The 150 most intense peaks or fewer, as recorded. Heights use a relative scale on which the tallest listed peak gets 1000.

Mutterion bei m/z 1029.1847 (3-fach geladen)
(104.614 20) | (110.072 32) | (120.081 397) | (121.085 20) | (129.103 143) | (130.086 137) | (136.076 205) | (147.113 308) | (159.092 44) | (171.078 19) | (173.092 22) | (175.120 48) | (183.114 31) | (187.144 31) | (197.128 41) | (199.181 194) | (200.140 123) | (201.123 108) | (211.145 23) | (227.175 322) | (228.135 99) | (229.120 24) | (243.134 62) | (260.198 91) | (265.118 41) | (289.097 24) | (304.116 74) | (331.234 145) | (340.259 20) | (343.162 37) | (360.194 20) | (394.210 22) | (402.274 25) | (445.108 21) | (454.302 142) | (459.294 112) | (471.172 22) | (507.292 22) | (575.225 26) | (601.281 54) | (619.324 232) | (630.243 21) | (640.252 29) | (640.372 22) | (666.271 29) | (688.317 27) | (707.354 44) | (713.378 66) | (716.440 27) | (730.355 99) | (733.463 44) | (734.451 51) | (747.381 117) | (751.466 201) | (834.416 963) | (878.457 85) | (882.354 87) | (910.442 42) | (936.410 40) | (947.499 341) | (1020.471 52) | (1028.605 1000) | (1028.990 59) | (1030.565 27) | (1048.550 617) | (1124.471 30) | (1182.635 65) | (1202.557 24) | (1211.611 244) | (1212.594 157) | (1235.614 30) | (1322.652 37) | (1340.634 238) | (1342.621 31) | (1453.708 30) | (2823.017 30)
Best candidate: LILNPTVTSDGAFSTDLEYTISQC(cam)GAALK - 0.99
Modifications: carbamidomethylation on C24
Monoisotopic mass: 3084.5325 Da
Precursor mass error: -0.1 ppm
Backbone bonds with an ion: 16 of 28
Protein: Voltage-dependent anion-selective channel (25N14.5, Q586M2)
Measured neutral mass: 3084.532 Da
Order not shown by the fragments: P5-V7, T8-A12, F13-E18
Assignments:
F immonium	120.081
F immonium M+1	121.085
y1-H2O+	129.103
y1-NH3+	130.086
Y immonium	136.076
y1+	147.113
internal TV-H2O	183.114
a2+	199.181
internal LN-CO	200.140
internal TV	201.123
b2+	227.175
internal LN	228.135
internal DL	229.120
internal LE	243.134
y2+	260.198
internal YT	265.118
internal QC(cam)	289.097
internal TSD	304.116
y3+	331.234
b3+	340.259
y4+	402.274
b4+	454.302
y5+	459.294
internal PTVTSD	601.281
y6+	619.324
y7-NH3+	730.355
b7-H2O+	733.463
b7-NH3+	734.451
y7+	747.381
b7+	751.466
y8+	834.416
y9+	947.499
y10+	1048.550
b12+	1182.635
y11+	1211.611
y12-H2O+	1322.652

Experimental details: Species: Trypanosoma brucei. Experimental condition: material: cells; time: bloodstream form. The proteins were cleaved with trypsin. Instrument for these spectra: Q Exactive. Fragments with a clear isotope pattern were recalculated as singly charged ions.